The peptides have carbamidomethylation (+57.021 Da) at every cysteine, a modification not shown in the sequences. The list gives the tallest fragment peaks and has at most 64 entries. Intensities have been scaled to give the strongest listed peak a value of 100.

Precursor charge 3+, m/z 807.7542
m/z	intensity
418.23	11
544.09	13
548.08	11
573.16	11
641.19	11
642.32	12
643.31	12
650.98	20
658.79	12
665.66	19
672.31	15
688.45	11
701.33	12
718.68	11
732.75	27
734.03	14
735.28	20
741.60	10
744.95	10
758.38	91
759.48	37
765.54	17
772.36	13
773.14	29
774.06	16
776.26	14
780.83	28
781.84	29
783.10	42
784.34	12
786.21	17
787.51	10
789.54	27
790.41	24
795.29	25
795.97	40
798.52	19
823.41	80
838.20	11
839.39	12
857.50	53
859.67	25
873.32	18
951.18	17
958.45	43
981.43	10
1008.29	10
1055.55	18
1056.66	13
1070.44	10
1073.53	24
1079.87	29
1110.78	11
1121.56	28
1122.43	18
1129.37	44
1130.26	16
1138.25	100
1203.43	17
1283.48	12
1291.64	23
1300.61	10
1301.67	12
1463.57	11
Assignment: LSTNENTLTVGGLYTVDPQTAVK (probable)
Chemical formula: C105H173N27O38
Bonds covered: 10 of 22
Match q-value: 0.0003
Measured neutral mass: 2420.241 Da
Stretches of unproven order: L1-L8, T9-V10, G12-L13, P18-Q19, T20-V22
What each peak is:
418.23,y4+
643.31,y6+
758.38,y7+
857.50,y8+
958.45,y9+
1121.56,y10+
1291.64,y12+
873.32,b8+
1073.53,b10+
1300.61,b13+
650.98,b13++
783.10,b15++
1138.25,b22++
1055.55,b10-H2O+
823.41,b16-H2O++
1129.37,b22-H2O++
759.48,y7+ isotope
1056.66,b10-H2O+ isotope
1122.43,y10+ isotope

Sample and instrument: Digested with trypsin. How were the ions fragmented? By CID. Fragments were measured at unit resolution, so match them within 0.5 m/z.